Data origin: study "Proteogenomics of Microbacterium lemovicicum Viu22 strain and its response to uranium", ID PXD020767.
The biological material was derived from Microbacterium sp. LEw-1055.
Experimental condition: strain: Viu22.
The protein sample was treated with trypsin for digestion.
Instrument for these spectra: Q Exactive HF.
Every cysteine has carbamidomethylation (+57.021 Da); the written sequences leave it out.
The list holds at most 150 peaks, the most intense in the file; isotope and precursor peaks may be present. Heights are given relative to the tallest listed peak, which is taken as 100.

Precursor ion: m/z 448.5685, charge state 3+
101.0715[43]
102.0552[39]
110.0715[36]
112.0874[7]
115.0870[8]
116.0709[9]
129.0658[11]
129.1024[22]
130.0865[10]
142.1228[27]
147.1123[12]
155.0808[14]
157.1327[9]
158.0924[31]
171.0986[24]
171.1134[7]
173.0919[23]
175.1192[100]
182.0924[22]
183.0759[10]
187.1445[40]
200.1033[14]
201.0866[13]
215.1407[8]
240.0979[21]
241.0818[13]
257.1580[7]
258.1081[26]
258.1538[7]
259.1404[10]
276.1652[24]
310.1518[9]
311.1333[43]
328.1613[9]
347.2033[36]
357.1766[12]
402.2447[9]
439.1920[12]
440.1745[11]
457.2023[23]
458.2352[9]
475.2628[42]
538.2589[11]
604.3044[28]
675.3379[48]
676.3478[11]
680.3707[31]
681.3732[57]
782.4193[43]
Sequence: QAQEVIAEQATR, 0.75; else QAQEVLAEQATR, 0.20
The sequence fits with Ile and with Leu.
Peak assignments for the first candidate: 175.1192 y1, 675.3379 y6, 311.1333 b3-NH3, 101.0715 a1, 475.2628 y4, 102.0552 imm(E), 347.2033 y3, 158.0924 y1-NH3, 604.3044 y5, 258.1081 QE internal, 276.1652 y2, 457.2023 b4, 173.0919 AT internal, 182.0924 b2-H2O, 240.0979 QE-H2O internal, 155.0808 AT-H2O internal, 200.1033 b2, 201.0866 AE internal, 439.1920 b4-H2O, 357.1766 QEV internal, 440.1745 b4-NH3, 538.2589 b5-H2O, 183.0759 b2-NH3, 259.1404 y2-NH3, 310.1518 b3-H2O, 458.2352 y4-NH3, 328.1613 b3, 112.0874 imm(R-NH3), 258.1538 y2-H2O